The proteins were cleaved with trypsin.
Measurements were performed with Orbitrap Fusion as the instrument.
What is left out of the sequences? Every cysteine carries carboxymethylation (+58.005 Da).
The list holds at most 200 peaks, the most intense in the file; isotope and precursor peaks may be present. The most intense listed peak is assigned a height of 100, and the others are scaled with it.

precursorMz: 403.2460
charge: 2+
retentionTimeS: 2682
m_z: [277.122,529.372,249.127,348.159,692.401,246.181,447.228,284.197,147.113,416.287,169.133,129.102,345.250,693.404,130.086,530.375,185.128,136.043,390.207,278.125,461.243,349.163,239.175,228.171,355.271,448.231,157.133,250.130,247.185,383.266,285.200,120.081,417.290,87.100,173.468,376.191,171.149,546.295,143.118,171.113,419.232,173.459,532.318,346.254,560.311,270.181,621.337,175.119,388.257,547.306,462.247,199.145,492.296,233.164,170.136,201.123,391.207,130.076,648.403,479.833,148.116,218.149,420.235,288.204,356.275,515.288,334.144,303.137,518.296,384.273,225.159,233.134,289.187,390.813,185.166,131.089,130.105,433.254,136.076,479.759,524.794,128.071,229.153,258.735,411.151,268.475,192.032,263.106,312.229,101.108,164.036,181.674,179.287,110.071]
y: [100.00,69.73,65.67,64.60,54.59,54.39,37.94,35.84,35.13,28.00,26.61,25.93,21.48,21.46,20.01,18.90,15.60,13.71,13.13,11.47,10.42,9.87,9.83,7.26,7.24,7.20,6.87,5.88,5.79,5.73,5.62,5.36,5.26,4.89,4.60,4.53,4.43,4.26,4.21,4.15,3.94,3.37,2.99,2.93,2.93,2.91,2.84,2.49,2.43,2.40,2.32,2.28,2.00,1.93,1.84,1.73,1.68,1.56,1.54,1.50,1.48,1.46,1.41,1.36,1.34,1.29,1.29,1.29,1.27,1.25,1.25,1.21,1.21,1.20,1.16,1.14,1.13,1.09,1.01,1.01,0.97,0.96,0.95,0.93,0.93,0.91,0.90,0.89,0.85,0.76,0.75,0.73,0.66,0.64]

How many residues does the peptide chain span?
Peptide length = 7 residues.

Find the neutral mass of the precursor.
Mass (neutral) 804.477 Da, computed as (m/z − 1.00728) × 2.

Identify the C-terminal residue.
Lysine (K).

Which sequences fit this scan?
{"LM(diox)LAVVK": "90%"}

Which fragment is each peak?
  101.11 Imm-K
  129.10 y1-H2O
  130.09 y1-NH3
  130.11 y1-H2O isotope
  131.09 y1-NH3 isotope
  143.12 AV-CO internal
  147.11 y1
  148.12 y1 isotope
  157.13 LA-CO internal
  171.11 AV internal
  171.15 VV-CO internal
  185.13 LA internal
  199.15 VV internal
  228.17 y2-H2O
  229.15 y2-NH3
  246.18 y2
  247.19 y2 isotope
  249.13 a2
  250.13 a2 isotope
  270.18 AVV internal
  277.12 b2
  278.13 b2 isotope
  284.20 LAV internal
  285.20 LAV internal isotope
  345.25 y3
  346.25 y3 isotope
  348.16 M(diox)LA internal
  349.16 M(diox)LA internal isotope
  383.27 LAVV internal
  384.27 LAVV internal isotope
  390.21 b3
  391.21 b3 isotope
  416.29 y4
  417.29 y4 isotope
  447.23 M(diox)LAV internal
  448.23 M(diox)LAV internal isotope
  461.24 b4
  462.25 b4 isotope
  529.37 y5
  530.38 y5 isotope
  532.32 a5
  560.31 b5
  692.40 y6
  693.40 y6 isotope

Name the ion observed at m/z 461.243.
The signal at m/z 461.243 corresponds to b4, namely the first 4 residues (LMLA), charge 1+.

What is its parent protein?
Annexin (A0A8D1TFV6), residues 241 to 247; the same sequence is also encoded elsewhere (other genes: 32).

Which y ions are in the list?
y1, y2, y3, y4, y5 and y6.

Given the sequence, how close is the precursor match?
Error -0.6 ppm vs. calculated m/z 403.2462.